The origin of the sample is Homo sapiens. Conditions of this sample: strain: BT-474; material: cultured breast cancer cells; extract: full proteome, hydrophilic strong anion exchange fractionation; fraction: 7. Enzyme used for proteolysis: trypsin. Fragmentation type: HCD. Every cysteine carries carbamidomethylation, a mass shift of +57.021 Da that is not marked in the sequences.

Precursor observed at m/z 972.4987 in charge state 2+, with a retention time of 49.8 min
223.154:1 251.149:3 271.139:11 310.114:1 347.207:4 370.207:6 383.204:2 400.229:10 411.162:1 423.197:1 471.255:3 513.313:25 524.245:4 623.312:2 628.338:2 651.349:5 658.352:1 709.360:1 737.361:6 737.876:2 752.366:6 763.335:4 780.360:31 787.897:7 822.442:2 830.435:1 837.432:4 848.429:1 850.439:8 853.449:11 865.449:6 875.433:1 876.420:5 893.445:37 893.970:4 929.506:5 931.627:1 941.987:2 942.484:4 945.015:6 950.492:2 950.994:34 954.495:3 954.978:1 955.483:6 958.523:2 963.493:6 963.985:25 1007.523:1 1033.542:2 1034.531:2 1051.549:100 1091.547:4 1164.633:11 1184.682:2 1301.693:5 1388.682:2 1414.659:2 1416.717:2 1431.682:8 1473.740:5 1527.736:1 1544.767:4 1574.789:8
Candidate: (carb)-NLVTGDHIPTPQDLPQR (confidence 0.99)
Chemical formula: C83H134N26O28
Calculated mass: 1942.9861 Da
Precursor error: -1.7 ppm
Explained intensity: 79%
From protein: Alpha-endosulfine (ENSA, O43768)
Organism: Homo sapiens
Neutral mass: 1942.983 Da
Interpreted peaks:
| m/z | ion |
|---|---|
| 223.15 | int HI-CO |
| 251.15 | int HI |
| 271.14 | b2 |
| 310.11 | int GDH |
| 370.21 | b3 |
| 383.20 | y3-NH3 |
| 400.23 | y3 |
| 411.16 | int TGDH |
| 423.20 | int GDHI |
| 471.26 | b4 |
| 513.31 | y4 |
| 628.34 | y5 |
| 651.35 | y11++ |
| 752.37 | a7 |
| 763.34 | b7-NH3 |
| 780.36 | b7 |
| 787.90 | y14++ |
| 837.43 | y15++ |
| 853.45 | y7 |
| 865.45 | a8 |
| 875.43 | b8-H2O |
| 876.42 | b8-NH3 |
| 893.45 | b8 |
| 893.97 | y16++ |
| 954.50 | y8 |
| 963.49 | prec-H2O++ |
| 963.99 | prec-NH3++ |
| 1033.54 | y9-H2O |
| 1034.53 | y9-NH3 |
| 1051.55 | y9 |
| 1091.55 | b10 |
| 1164.63 | y10 |
| 1301.69 | y11 |
| 1414.66 | b13-NH3 |
| 1416.72 | y12 |
| 1431.68 | b13 |
| 1473.74 | y13 |
| 1527.74 | b14-NH3 |
| 1544.77 | b14 |
| 1574.79 | y14 |